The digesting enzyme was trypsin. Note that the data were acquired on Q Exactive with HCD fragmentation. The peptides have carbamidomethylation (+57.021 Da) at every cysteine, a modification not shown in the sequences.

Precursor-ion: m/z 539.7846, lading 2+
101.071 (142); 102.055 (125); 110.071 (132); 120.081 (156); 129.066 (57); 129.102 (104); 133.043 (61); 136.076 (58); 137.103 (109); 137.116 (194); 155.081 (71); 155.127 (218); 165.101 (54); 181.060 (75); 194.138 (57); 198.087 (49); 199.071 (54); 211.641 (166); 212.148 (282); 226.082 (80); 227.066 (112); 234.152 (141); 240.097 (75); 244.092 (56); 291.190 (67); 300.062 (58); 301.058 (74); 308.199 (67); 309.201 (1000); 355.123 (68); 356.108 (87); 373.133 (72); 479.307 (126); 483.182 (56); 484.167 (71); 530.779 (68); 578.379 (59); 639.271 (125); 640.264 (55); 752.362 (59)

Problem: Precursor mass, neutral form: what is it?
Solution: The m/z less the proton mass (1.00728), all multiplied by 2, is 1077.555 Da.

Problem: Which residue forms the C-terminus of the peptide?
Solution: Lysine, K.

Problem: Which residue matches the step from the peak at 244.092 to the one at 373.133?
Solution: For a gap of 129.041, the match is glutamate (E), with residue mass 129.043.

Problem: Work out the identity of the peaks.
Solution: y1 +K(+8) 155.127 | y2 +G 212.148 | y3 +P 309.201 | y5 +GL 479.307 | y6 +V 578.379 | b2 +QD 244.092 | b3 +E 373.133 | y1-H2O 137.116 | y2-H2O 194.138 | y3-H2O 291.190 | b2-H2O 226.082 | b2-NH3 227.066 | b3-H2O 355.123 | b3-NH3 356.108 | b4-H2O 483.182 | b4-NH3 484.167 | b6-H2O 639.271 | b7-H2O 752.362 | a1 101.071 | precursor-H2O 2+ 530.779 | int. PG 155.081 | immonium E 102.055

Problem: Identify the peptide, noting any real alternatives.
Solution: QDEQVGLPGK(+8) (99%)

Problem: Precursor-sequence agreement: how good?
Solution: The calculated m/z is 539.7846, so the error is +0.1 ppm.

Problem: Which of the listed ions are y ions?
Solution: y1, y2, y3, y5 and y6.